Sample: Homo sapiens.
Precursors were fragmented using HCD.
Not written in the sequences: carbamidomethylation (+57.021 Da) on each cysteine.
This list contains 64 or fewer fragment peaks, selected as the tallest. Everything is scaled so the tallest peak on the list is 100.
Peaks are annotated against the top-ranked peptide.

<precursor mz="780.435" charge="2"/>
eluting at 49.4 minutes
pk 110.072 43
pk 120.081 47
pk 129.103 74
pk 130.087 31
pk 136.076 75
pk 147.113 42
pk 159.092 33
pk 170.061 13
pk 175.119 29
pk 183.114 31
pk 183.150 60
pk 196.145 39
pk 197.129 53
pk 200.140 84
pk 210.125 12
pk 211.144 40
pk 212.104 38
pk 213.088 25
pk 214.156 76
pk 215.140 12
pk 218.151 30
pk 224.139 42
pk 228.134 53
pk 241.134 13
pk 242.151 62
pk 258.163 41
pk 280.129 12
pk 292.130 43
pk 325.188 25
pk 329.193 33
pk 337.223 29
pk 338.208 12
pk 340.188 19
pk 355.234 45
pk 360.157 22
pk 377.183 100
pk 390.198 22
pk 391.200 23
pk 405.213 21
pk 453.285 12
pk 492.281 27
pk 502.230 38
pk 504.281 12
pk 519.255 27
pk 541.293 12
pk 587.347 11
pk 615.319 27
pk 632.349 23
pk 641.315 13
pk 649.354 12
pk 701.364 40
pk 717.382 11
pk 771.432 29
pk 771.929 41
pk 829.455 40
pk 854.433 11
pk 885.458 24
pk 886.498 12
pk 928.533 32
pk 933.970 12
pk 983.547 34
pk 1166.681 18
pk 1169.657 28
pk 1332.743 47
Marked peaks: 280.13 [y2], 377.18 [y3], 701.36 [y6], 829.46 [y7], 928.53 [y8], 1169.66 [y10], 1332.74 [y11], 228.13 [b2], 391.20 [b3], 519.26 [b4], 632.35 [b5], 360.16 [y3-NH3], 210.13 [b2-H2O], 502.23 [b4-NH3], 615.32 [b5-NH3], 200.14 [a2], 771.43 [prec-H2O(2+)], 771.93 [prec-NH3(2+)], 325.19 [PLN internal], 405.21 [YQI internal], 453.29 [KPLN internal], 504.28 [VYQI internal], 120.08 [imm(F)], 136.08 [imm(Y)]
Proposed peptide: QVYQIVKPLNPNF (99%)
Mods: none
Calculated monoisotopic mass: 1558.8508 Da
Share of listed intensity explained: 41%
Bonds covered: 8 of 12
Protein: N-acetylneuraminate-9-phosphate synthase (NANS, Q9NR45)
Taxon: Homo sapiens
Order taken from the database: Q1-V2, P8-N10, N12-F13